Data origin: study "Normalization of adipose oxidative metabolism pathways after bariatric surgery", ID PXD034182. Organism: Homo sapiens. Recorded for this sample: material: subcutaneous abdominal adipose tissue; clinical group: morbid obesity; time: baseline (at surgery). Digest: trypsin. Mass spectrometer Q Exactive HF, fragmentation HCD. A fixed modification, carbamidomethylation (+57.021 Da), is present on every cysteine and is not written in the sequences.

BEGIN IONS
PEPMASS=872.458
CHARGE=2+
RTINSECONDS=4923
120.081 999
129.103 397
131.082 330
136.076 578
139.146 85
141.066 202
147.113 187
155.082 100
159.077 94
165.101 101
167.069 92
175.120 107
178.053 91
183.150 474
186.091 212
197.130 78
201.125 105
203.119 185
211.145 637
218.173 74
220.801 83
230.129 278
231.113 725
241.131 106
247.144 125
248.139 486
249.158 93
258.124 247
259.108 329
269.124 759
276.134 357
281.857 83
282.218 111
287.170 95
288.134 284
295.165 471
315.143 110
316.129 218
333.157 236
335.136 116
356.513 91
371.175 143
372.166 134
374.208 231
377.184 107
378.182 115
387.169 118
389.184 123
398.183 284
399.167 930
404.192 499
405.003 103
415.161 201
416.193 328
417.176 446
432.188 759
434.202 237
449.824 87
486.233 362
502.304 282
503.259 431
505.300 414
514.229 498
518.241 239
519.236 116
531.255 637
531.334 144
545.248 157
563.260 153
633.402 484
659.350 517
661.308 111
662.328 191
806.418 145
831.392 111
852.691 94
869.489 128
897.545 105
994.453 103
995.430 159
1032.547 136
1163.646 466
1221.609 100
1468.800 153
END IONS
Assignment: QFGTFPGNYVKPLYL
Match confidence: 0.99
Elemental formula: C86H122N18O21 | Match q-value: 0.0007 | From protein: Sorbin and SH3 domain-containing protein 1 (SORBS1, Q9BX66) | Taxon: Homo sapiens
Ions assigned:
| m/z | ion |
|---|---|
| 120.08 | imm. F |
| 136.08 | imm. Y |
| 248.14 | a2 |
| 258.12 | b2-H2O |
| 259.11 | b2-NH3 |
| 269.12 | internal PGN |
| 276.13 | b2 |
| 295.17 | y2 |
| 315.14 | b3-H2O |
| 316.13 | b3-NH3 |
| 333.16 | b3 |
| 335.14 | internal GNY |
| 374.21 | internal PLY |
| 377.18 | internal NYV |
| 416.19 | b4-H2O |
| 417.18 | b4-NH3 |
| 432.19 | internal PGNY |
| 434.20 | b4 |
| 502.30 | internal KPLY |
| 505.30 | y4 |
| 531.26 | internal PGNYV |
| 563.26 | b5-H2O |
| 633.40 | y5 |
| 659.35 | internal PGNYVK |
| 661.31 | b6-NH3 |
| 831.39 | b8-H2O |
| 994.45 | b9-H2O |
| 995.43 | b9-NH3 |
| 1163.65 | y10 |
| 1221.61 | b11-H2O |
| 1468.80 | y13 |